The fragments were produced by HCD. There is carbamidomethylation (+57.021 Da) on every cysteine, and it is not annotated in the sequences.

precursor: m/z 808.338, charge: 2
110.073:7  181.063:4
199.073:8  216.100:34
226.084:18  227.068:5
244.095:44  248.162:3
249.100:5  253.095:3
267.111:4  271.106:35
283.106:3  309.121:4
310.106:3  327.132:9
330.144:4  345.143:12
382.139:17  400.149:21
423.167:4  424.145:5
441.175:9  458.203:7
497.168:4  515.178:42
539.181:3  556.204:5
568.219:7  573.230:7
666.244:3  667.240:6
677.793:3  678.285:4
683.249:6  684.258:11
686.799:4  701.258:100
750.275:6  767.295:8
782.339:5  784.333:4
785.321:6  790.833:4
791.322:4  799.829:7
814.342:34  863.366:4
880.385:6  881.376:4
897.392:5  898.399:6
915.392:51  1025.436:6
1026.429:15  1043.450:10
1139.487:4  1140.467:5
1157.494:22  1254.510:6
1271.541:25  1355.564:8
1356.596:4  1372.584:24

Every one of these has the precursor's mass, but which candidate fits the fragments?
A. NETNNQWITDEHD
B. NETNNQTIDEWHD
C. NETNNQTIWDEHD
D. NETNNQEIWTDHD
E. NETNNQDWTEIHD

C (NETNNQTIWDEHD). b and y ions that find a matching peak: 13 for A, 13 for B, 15 for C, 11 for D and 11 for E.

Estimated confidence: 99%
Fragment annotation: 271.11 [y2 +HD] | 400.15 [y3 +E] | 515.18 [y4 +D] | 701.26 [y5 +W] | 814.34 [y6 +I] | 915.39 [y7 +T] | 458.20 [y7++] | 1043.45 [y8 +Q] | 1157.49 [y9 +N] | 1271.54 [y10 +N] | 1372.58 [y11 +T] | 686.80 [y11++] | 244.10 [b2 +NE] | 345.14 [b3 +T] | 573.23 [b5 +NN] | 253.10 [y2-H2O] | 382.14 [y3-H2O] | 497.17 [y4-H2O] | 683.25 [y5-H2O] | 1025.44 [y8-H2O] | 1026.43 [y8-NH3] | 1139.49 [y9-H2O] | 1140.47 [y9-NH3] | 1254.51 [y10-NH3] | 1355.56 [y11-NH3] | 677.79 [y11-H2O++] | 678.29 [y11-NH3++] | 226.08 [b2-H2O] | 227.07 [b2-NH3] | 327.13 [b3-H2O] | 441.18 [b4-H2O] | 556.20 [b5-NH3] | 684.26 [b6-NH3] | 784.33 [b7-H2O] | 898.40 [b8-NH3] | 216.10 [a2] | 799.83 [precursor-NH3++] | 249.10 [int(EH-H2O)] | 267.11 [int(EH)] | 330.14 [int(TNN)] | 568.22 [int(WDEH)] | 110.07 [imm. H]